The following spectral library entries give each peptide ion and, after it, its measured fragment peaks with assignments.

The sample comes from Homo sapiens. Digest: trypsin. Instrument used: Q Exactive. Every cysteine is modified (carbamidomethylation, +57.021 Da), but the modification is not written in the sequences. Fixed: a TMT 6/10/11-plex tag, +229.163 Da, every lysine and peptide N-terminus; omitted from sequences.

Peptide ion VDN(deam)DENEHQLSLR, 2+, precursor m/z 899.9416
1644.754 / 0.117
1643.751 / 0.065
1641.735 / 0.176
1640.741 / 0.104
1624.722 / 0.067
1569.708 / 0.077
1470.643 / 0.168 <y12>
1355.614 / 0.209 <y11>
1339.553 / 0.056
1311.569 / 0.075 <b9>
1240.594 / 0.083 <y10>
1183.506 / 0.068 <b8>
1155.516 / 0.095 <a8>
1126.549 / 0.096
1125.562 / 0.147 <y9>
1046.444 / 0.625 <b7>
1026.379 / 0.057
1018.454 / 0.193 <a7>
997.503 / 0.056
996.520 / 0.090 <y8>
917.401 / 0.399 <b6>
890.931 / 0.078 <prec-H2O++>
882.479 / 0.283 <y7>
753.435 / 0.316 <y6>
747.341 / 0.084 <b11-H2O++>
696.860 / 0.181
674.320 / 0.152 <b4>
673.336 / 0.170
656.283 / 0.212 <b9++>
616.377 / 0.087 <y5>
601.352 / 0.068
600.771 / 0.132
599.351 / 0.058 <y5-NH3>
592.255 / 0.277 <b8++>
591.763 / 0.059
588.425 / 0.071
559.291 / 0.123 <b3>
489.360 / 0.102
488.318 / 0.107 <y4>
444.265 / 0.312 <b2>
395.167 / 0.066 <int EHQ>
377.157 / 0.068 <int EHQ-H2O>
376.276 / 0.070
375.235 / 0.134 <y3>
371.177 / 0.083
359.212 / 0.064
329.237 / 0.177 <b1>
301.243 / 0.360 <a1>
288.203 / 0.058 <y2>
274.159 / 0.062
274.103 / 0.142
267.108 / 0.081 <int EH>
266.124 / 0.118 <int HQ>
256.149 / 0.164
249.098 / 0.174 <int EH-H2O>
230.170 / 1.000 <intact tag>
221.103 / 0.086
188.159 / 0.093
186.153 / 0.061
176.159 / 0.066
175.119 / 0.568 <y1>
173.149 / 0.066
158.092 / 0.075 <y1-NH3>
110.071 / 0.700 <immonium H>
Est. probability: 98%

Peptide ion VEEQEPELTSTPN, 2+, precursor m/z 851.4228
1335.645 / 0.021
1332.151 / 0.018
1284.650 / 0.036 <b9>
1266.639 / 0.027 <b9-H2O>
1183.593 / 0.077 <b8>
1155.606 / 0.048 <a8>
1137.590 / 0.018
1070.516 / 0.452 <b7>
1069.516 / 0.019
1065.127 / 0.019
1053.497 / 0.024 <b7-NH3>
1052.505 / 0.022 <b7-H2O>
1042.523 / 0.134 <a7>
941.471 / 0.091 <b6>
844.421 / 0.889 <b5>
843.416 / 0.028
827.393 / 0.026 <b5-NH3>
826.408 / 0.030 <b5-H2O>
816.427 / 0.263 <a5>
800.431 / 0.016
749.589 / 0.020
715.379 / 0.467 <b4>
687.385 / 0.135 <a4>
604.350 / 0.081
587.322 / 0.358 <b3>
559.326 / 0.102 <a3>
458.279 / 0.229 <b2>
430.284 / 0.046 <a2>
423.223 / 0.028
422.711 / 0.017
358.193 / 0.022
340.186 / 0.062 <int PEL>
338.134 / 0.031
331.160 / 0.065 <y3>
329.237 / 0.176 <b1>
313.150 / 0.039 <y3-H2O>
302.678 / 0.015
301.243 / 0.102 <a1>
272.123 / 0.021
259.625 / 0.016
258.108 / 0.025 <int EQ>
241.081 / 0.035
230.169 / 0.183 <intact tag>
230.113 / 1.000 <y2>
227.102 / 0.331 <int EP>
223.106 / 0.015
222.123 / 0.039
213.086 / 0.227 <y2-NH3>
209.091 / 0.023 <int EP-H2O>
199.107 / 0.135 <int TP>
197.128 / 0.019
187.072 / 0.014
181.096 / 0.034 <int TP-H2O>
175.118 / 0.022
171.112 / 0.025 <int TP-CO>
171.076 / 0.045
155.081 / 0.014
153.912 / 0.016
139.916 / 0.016
133.060 / 0.097 <y1>
125.071 / 0.015
120.080 / 0.017
116.070 / 0.042
112.086 / 0.021
Est. probability: 99%

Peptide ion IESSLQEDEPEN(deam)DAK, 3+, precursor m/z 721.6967
1260.607 / 0.052 <b9>
1131.568 / 0.233 <b8>
1114.559 / 0.044
1016.543 / 0.074 <b7>
903.460 / 0.241 <y6>
902.476 / 0.054
887.503 / 0.218 <b6>
887.424 / 0.042
859.506 / 0.081 <a6>
806.405 / 0.268 <y5>
788.399 / 0.119 <y5-H2O>
776.469 / 0.090
759.442 / 0.388 <b5>
741.432 / 0.106 <b5-H2O>
731.448 / 0.190 <a5>
677.363 / 0.563 <y4>
676.379 / 0.062
659.353 / 0.043 <y4-H2O>
646.358 / 1.000 <b4>
628.348 / 0.469 <b4-H2O>
618.363 / 0.257 <a4>
616.350 / 0.058
610.341 / 0.050
562.338 / 0.550 <y3>
559.327 / 0.364 <b3>
541.316 / 0.095 <b3-H2O>
531.333 / 0.071 <a3>
472.295 / 0.380 <b2>
457.156 / 0.048 <int PEN(deam)D>
452.234 / 0.074 <y6++>
447.311 / 0.999 <y2>
443.228 / 0.045 <y6-H2O++>
376.274 / 0.557 <y1>
356.108 / 0.084
355.123 / 0.100
343.253 / 0.273 <b1>
342.128 / 0.043 <int DEP>
342.092 / 0.040
338.098 / 0.065
315.258 / 0.204 <a1>
258.108 / 0.077 <int QE>
247.128 / 0.076
245.076 / 0.127 <int ED>
241.081 / 0.131
240.097 / 0.072 <int QE-H2O>
230.169 / 0.782 <intact tag>
227.102 / 0.247 <int EP>
227.065 / 0.092 <int ED-H2O>
217.081 / 0.043 <int ES>
213.086 / 0.060
211.009 / 0.198
209.091 / 0.059 <int EP-H2O>
201.123 / 0.042 <int SL>
199.107 / 0.412 <int EP-CO>
199.070 / 0.085 <int ES-H2O>
195.076 / 0.049
188.159 / 0.046
185.055 / 0.062
181.096 / 0.045
181.060 / 0.073
176.159 / 0.056
175.118 / 0.121
136.075 / 0.061
120.080 / 0.102
Est. probability: 99%

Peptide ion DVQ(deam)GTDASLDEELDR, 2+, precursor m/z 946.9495
1627.737 / 0.170
1548.701 / 0.184 <y14>
1047.496 / 0.341 <y9>
928.957 / 0.127
917.436 / 0.136 <b7>
872.873 / 0.141
846.407 / 0.191 <b6>
749.369 / 0.162
711.057 / 0.151
661.316 / 0.505 <y5>
573.311 / 0.213 <b3>
444.267 / 0.204 <b2>
416.271 / 0.199 <a2>
403.229 / 0.182 <y3>
387.232 / 0.116
386.203 / 0.131 <y3-NH3>
376.275 / 0.498
345.196 / 0.921 <b1>
343.918 / 0.129
325.187 / 0.135
290.145 / 0.172 <y2>
278.716 / 0.119
273.212 / 0.191
260.500 / 0.123
259.093 / 0.149 <int EE>
230.170 / 0.754 <intact tag>
227.875 / 0.137
201.123 / 0.122 <int SL>
175.119 / 1.000 <y1>
169.941 / 0.136
169.330 / 0.113
158.092 / 0.199 <y1-NH3>
136.076 / 0.181
120.081 / 0.157
119.281 / 0.110
114.915 / 0.115
110.407 / 0.105
110.071 / 0.141
Est. probability: 99%

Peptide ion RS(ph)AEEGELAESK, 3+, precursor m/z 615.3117
988.484 / 0.127
970.475 / 0.313 <b7-H3PO4>
962.533 / 0.101 <y7>
960.491 / 0.083
953.445 / 0.086
942.482 / 0.143
841.431 / 0.089 <b6-H3PO4>
796.414 / 0.076
776.468 / 0.210 <y5>
663.385 / 0.854 <y4>
592.349 / 0.688 <y3>
582.652 / 0.187 <prec-H3PO4+++>
574.338 / 0.176 <y3-H2O>
551.288 / 0.132
542.285 / 0.179 <b8-H3PO4++>
534.730 / 0.521 <b7++>
528.286 / 0.156
525.724 / 0.094 <b7-H2O++>
520.733 / 0.234
509.300 / 0.097
494.747 / 0.388
485.742 / 0.482 <b7-H3PO4++>
480.750 / 0.338
473.328 / 0.152
471.744 / 0.342
470.210 / 0.225 <b6++>
463.306 / 0.993 <y2>
455.292 / 0.074 <b2-H3PO4>
441.698 / 0.177 <b5++>
430.226 / 0.114
427.700 / 0.085
421.221 / 0.168 <b6-H3PO4++>
401.716 / 0.073
392.710 / 0.151 <b5-H3PO4++>
387.717 / 0.091
386.272 / 0.103 <b1>
378.712 / 0.104
377.177 / 0.233 <b4++>
376.274 / 0.584 <y1>
363.180 / 0.228
344.248 / 0.164
337.194 / 0.096
328.189 / 0.137 <b4-H3PO4++>
323.197 / 0.232
314.191 / 0.125
277.137 / 0.171 <b2++>
263.668 / 0.167 <b3-H3PO4++>
263.140 / 0.125
249.671 / 0.077
248.180 / 0.095
230.169 / 1.000 <intact tag>
228.149 / 0.284 <b2-H3PO4++>
223.158 / 0.109
193.639 / 0.152 <b1++>
187.071 / 0.098 <int EG>
176.159 / 0.106
175.118 / 0.118
173.149 / 0.142
173.092 / 0.086
167.081 / 0.081
152.056 / 0.202
136.061 / 0.203
112.050 / 0.139
110.071 / 0.270
Est. probability: 99%